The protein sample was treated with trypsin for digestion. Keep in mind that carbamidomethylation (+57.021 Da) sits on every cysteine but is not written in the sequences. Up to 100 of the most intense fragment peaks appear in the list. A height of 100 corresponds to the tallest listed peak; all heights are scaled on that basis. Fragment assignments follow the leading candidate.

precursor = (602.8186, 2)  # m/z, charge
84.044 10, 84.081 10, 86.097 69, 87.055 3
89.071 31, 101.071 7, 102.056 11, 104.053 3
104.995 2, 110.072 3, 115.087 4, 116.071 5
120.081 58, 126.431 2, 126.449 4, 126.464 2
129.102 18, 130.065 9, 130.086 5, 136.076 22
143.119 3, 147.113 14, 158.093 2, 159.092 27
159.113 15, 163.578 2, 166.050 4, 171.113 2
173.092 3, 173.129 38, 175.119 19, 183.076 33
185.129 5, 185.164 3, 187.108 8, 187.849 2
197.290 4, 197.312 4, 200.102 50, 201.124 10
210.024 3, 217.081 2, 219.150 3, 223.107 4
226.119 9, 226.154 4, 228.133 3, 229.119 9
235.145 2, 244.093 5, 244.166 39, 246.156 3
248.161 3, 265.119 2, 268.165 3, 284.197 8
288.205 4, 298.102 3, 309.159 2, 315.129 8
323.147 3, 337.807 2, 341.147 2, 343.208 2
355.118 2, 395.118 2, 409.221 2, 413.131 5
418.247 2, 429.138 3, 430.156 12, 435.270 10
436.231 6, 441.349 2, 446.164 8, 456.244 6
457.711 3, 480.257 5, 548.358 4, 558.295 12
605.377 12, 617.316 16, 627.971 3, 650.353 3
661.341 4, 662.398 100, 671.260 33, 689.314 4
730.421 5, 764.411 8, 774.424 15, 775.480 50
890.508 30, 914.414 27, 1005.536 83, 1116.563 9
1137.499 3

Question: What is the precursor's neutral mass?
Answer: M = (m/z − 1.00728) × 2 = 1203.623 Da.

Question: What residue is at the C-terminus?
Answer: Arginine [R].

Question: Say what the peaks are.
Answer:
175.119 y1
288.205 y2
435.270 y3
548.358 y4
605.377 y5
662.398 y6
775.480 y7
890.508 y8
1005.536 y9
200.102 b2
315.129 b3
430.156 b4
158.093 y1-NH3
418.247 y3-NH3
1116.563 y10-NH3
558.295 y10-H2O++
183.076 b2-NH3
298.102 b3-NH3
413.131 b4-NH3
143.119 int(IG-CO)
171.113 int(IG)
201.124 int(DI-CO)
228.133 int(IGG)
229.119 int(DI)
244.093 int(QD)
84.044 immonium Q-NH3
86.097 immonium L/I
101.071 immonium Q
120.081 immonium F

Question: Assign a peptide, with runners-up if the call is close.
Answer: AQDDIGGLFIR (prob. 0.99)